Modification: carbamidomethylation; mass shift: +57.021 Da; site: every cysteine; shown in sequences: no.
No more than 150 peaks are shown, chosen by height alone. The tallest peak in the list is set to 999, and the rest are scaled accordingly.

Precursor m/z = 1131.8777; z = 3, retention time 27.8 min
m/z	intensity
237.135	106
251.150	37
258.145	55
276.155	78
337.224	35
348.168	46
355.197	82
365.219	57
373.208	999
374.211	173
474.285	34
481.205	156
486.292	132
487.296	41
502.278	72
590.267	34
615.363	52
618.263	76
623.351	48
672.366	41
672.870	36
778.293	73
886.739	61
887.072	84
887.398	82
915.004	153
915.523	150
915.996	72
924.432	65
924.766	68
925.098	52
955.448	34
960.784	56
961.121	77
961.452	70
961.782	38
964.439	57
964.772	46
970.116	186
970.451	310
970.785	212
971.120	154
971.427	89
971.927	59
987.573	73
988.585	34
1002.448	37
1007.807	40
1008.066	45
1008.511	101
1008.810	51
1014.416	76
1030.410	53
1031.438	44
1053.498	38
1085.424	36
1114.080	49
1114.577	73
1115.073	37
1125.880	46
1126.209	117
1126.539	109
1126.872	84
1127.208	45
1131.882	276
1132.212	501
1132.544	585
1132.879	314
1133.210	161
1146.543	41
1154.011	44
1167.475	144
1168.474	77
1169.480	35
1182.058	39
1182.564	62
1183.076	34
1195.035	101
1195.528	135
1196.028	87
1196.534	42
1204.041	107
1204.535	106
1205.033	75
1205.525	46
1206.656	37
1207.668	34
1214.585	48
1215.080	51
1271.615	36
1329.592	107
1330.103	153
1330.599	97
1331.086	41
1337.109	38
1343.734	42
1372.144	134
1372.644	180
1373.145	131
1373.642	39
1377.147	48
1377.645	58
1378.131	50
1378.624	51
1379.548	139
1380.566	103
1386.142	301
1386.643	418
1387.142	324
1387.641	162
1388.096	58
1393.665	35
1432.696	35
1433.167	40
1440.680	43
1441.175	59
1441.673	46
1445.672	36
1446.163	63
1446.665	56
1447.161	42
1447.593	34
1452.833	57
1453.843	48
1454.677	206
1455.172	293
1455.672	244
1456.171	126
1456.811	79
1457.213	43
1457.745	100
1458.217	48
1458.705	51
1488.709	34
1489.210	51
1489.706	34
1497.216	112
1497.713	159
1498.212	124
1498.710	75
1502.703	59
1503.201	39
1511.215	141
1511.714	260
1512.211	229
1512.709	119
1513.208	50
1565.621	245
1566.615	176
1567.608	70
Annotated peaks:
237.135	b2
251.150	int(IH)
258.145	y2-18
276.155	y2
348.168	b3-18
355.197	y3-18
365.219	int(PPVA)
373.208	y3
374.211	y3 isotope
481.205	b4
486.292	y4
487.296	y4 isotope
502.278	int(PPGIH)
590.267	a5
615.363	int(PPGIHI)
618.263	b5
623.351	y5
778.293	b6
915.004	y17^2
1030.410	b8
1114.080	y21^2
1114.577	y21^2 isotope
1115.073	y21^2 2nd isotope
1125.880	precursor-18^3
1126.209	precursor-17^3
1126.539	precursor-17^3 isotope
1126.872	precursor-17^3 2nd isotope
1127.208	precursor-17^3 3rd isotope
1131.882	precursor^3
1132.212	precursor^3 isotope
1132.544	precursor^3 2nd isotope
1132.879	precursor^3 3rd isotope
1167.475	b9
1168.474	b9 isotope
1169.480	b9 2nd isotope
1195.035	b21-18^2
1195.528	b21-18^2 isotope
1196.028	b21-18^2 2nd isotope
1196.534	b21-18^2 3rd isotope
1204.041	b21^2
1204.535	b21^2 isotope
1205.033	b21^2 2nd isotope
1205.525	b21^2 3rd isotope
1329.592	b24^2
1330.103	b24^2 isotope
1330.599	b24^2 2nd isotope
1377.147	b25-18^2
1377.645	b25-18^2 isotope
1379.548	b11
1386.142	b25^2
1386.643	b25^2 isotope
1387.142	b25^2 2nd isotope
1387.641	b25^2 3rd isotope
1445.672	b26-18^2
1446.163	b26-18^2 isotope
1446.665	b26-18^2 2nd isotope
1447.161	b26-18^2 3rd isotope
1452.833	y14
1453.843	y14 isotope
1454.677	b26^2
1455.172	b26^2 isotope
1455.672	b26^2 2nd isotope
1456.171	b26^2 3rd isotope
1457.213	y26^2
1511.215	b27^2
1511.714	b27^2 isotope
1512.211	b27^2 2nd isotope
1512.709	b27^2 3rd isotope
1565.621	b13
1566.615	b13 isotope
1567.608	b13 2nd isotope
Leading candidate: HVEDHCH(+15.99)VHPDADGYRPPVATPPGIHIPEK, 75%; HVEDHCHVH(+15.99)PDADGYRPPVATPPGIHIPEK, 15%

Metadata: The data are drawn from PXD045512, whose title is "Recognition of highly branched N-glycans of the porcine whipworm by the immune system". In terms of species, the sample is from Trichuris suis. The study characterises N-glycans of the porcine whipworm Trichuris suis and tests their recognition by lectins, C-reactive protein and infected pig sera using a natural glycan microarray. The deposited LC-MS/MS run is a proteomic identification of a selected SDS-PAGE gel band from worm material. The proteins had been digested by trypsin. The instrument in this experiment was Q Exactive.